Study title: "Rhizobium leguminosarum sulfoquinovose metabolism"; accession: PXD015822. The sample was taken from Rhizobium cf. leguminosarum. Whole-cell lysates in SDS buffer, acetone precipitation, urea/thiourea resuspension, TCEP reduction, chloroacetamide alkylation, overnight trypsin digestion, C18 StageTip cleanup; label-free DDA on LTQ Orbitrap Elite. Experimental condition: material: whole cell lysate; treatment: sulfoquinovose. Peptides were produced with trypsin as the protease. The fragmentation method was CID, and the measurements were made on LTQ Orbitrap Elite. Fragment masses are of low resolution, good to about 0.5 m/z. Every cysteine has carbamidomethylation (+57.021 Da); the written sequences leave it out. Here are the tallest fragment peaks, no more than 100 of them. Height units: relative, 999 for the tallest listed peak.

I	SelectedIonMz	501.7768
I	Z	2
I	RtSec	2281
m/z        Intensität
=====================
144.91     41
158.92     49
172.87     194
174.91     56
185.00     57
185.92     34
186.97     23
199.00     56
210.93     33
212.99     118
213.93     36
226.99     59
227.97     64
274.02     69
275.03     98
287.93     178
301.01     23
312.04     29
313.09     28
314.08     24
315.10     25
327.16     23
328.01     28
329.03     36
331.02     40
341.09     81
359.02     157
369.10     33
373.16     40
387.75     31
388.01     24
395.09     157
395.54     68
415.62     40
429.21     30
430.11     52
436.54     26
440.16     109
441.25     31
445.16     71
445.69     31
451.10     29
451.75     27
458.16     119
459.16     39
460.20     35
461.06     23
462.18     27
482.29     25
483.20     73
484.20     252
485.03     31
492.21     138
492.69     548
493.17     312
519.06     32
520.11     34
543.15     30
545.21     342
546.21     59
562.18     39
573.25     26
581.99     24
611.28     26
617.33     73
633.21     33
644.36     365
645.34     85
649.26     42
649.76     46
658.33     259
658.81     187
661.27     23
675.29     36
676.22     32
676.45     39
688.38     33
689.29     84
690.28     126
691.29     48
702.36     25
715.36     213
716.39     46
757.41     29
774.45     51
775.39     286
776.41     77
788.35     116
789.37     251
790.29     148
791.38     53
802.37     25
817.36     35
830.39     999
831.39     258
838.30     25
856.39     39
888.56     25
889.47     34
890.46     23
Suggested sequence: TADAVN[+0.9840]GLLK
Conf.: firm
PTMs: deamidation on N6 | Theoretical neutral mass: 1001.5393 Da | Precursor mass error: -0.3 ppm | Matched intensity: 44% | Backbone bonds with an ion: 7 of 9 | Precursor neutral mass: 1001.539 Da | Order not fixed by the main ion series: T1-A2
Assigned peaks: 172.87 [b2]; 287.93 [b3]; 341.09 [b4-H2O]; 359.02 [b4]; 373.16 [y3]; 440.16 [b5-H2O]; 441.25 [b5-H2O+i]; 458.16 [b5]; 459.16 [b5+i]; 492.69 [p-H2O^2]; 545.21 [y5]; 546.21 [y5+i]; 573.25 [b6]; 644.36 [y6]; 645.34 [y6+i]; 715.36 [y7]; 716.39 [y7+i]; 830.39 [y8]; 831.39 [y8+i]; 838.30 [b9-H2O]; 856.39 [b9]